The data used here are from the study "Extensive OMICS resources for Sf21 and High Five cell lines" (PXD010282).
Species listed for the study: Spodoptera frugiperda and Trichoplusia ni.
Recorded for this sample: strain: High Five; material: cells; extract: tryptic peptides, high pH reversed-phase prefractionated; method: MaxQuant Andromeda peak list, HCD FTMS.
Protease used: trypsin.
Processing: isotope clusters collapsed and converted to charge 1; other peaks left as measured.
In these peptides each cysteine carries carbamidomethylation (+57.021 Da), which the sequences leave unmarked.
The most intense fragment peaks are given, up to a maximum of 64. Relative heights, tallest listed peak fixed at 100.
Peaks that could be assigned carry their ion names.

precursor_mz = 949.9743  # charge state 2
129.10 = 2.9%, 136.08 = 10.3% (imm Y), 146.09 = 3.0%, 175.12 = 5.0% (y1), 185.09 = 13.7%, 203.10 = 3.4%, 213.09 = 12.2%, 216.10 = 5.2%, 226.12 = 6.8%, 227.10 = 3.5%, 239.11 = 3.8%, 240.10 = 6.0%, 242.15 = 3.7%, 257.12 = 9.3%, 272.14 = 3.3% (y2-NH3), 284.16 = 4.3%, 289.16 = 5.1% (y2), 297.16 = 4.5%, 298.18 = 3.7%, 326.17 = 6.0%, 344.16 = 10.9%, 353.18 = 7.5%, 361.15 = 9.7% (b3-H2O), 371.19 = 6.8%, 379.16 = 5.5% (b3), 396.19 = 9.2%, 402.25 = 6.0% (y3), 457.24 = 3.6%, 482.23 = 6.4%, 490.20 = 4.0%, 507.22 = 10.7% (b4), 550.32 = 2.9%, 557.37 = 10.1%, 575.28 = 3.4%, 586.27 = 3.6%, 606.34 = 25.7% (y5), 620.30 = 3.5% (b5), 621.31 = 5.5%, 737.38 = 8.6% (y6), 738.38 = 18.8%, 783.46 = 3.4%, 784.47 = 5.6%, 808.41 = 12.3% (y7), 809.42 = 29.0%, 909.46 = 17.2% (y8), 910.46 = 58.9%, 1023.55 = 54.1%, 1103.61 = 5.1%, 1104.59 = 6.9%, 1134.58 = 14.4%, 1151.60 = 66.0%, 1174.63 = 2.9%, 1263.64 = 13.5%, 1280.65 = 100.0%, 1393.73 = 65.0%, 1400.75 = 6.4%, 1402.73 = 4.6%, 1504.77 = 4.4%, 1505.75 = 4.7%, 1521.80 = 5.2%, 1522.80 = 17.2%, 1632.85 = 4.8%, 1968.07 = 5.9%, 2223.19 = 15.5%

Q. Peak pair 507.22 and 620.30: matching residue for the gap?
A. The two peaks differ by 113.08; this matches leucine or isoleucine (L/I), residue mass 113.08.

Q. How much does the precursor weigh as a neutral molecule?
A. The neutral mass is 1897.934 Da, from (m/z − 1.00728) × 2.

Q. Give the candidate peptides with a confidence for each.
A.
- YSQQLEQLTAMGFLNR: 98%

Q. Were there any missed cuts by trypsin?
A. There are none.

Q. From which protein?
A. Ubiquilin-4 (LOC118273975, A0A9R0DBW1, Spodoptera frugiperda), residues 488 to 503; number of other genes with the same peptide: 2.

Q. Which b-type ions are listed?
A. b3, b4 and b5.

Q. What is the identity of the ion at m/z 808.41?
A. Peak m/z 808.41 -> y7: the last 7 residues (AMGFLNR), charge 1+.